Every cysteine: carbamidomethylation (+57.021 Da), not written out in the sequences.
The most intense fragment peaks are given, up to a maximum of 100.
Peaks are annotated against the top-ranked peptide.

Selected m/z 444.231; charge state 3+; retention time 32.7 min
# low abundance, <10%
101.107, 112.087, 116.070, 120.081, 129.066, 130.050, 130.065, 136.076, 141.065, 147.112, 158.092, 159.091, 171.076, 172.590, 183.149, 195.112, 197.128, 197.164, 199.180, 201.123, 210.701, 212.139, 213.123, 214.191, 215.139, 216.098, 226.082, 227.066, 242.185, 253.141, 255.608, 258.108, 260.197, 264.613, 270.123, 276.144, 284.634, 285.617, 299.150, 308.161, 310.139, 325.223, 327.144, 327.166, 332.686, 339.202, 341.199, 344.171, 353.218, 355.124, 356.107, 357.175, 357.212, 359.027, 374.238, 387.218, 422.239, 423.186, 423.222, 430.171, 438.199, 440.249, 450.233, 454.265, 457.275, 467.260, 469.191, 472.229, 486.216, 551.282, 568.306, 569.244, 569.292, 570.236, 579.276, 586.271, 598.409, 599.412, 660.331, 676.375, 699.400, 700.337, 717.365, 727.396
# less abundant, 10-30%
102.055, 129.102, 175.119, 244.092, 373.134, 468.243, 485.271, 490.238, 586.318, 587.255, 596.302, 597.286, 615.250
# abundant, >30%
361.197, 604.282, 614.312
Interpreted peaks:
mz,ion
175.119,y1 +R
361.197,y2 +W
490.238,y3 +E
604.282,y4 +N
717.365,y5 +I
242.185,b2 +KI
357.212,b3 +D
485.271,b4 +Q
614.312,b5 +E
727.396,b6 +I
158.092,y1-NH3
344.171,y2-NH3
172.590,y2-NH3++
472.229,y3-H2O
586.271,y4-H2O
587.255,y4-NH3
700.337,y5-NH3
339.202,b3-H2O
467.260,b4-H2O
468.243,b4-NH3
596.302,b5-H2O
597.286,b5-NH3
299.150,b5-NH3++
101.107,a1
214.191,a2
457.275,a4
586.318,a5
699.400,a6
216.098,int DQ-CO
244.092,int DQ
258.108,int QE
355.124,int DQE-H2O
357.175,int IDQ
373.134,int DQE
430.171,int NEW
486.216,int IDQE
102.055,imm. E
112.087,imm. R-NH3
159.091,imm. W
Top candidate: KIDQEINEWR
Reliability: near certain, 99%
Modifications: none; Chemical formula: C58H91N17O19; Calculated monoisotopic mass: 1329.6677 Da; Backbone bonds with an ion: 8 of 9; Source protein: Myosin heavy chain, striated muscle-like isoform X1 (LOC116299520, A0A6P8IE54); Residues: 1438-1447; Neutral mass: 1329.671 Da; Residues whose order the peaks leave open: K1-I2

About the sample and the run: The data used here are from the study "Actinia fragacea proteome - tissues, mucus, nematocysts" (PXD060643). Organism of origin: Actinia fragacea. Sample details: material: nematocysts; extract: SDT buffer protein extract, trypsin digest. The proteins underwent trypsin digestion. MS instrument: Q Exactive HF.